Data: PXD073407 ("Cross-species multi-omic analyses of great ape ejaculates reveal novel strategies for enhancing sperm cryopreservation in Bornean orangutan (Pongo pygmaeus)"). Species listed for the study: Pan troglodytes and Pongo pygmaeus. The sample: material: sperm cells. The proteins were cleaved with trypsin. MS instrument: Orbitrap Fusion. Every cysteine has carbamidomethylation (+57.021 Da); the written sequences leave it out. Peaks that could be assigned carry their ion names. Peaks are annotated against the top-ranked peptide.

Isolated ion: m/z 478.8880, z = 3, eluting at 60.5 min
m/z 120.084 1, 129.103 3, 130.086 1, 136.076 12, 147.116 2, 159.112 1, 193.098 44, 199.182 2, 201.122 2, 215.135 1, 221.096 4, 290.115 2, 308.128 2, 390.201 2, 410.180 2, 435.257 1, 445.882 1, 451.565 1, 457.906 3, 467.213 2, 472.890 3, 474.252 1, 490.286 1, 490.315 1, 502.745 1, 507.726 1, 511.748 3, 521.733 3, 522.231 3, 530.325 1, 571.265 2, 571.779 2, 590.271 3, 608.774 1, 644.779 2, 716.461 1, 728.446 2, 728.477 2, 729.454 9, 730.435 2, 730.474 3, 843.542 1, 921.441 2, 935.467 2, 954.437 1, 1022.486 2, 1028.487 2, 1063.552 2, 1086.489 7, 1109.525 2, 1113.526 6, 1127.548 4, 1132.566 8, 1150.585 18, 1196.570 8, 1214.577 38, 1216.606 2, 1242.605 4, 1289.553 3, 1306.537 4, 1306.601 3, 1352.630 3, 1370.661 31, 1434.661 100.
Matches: no reliable match
Measured neutral mass: 1433.642 Da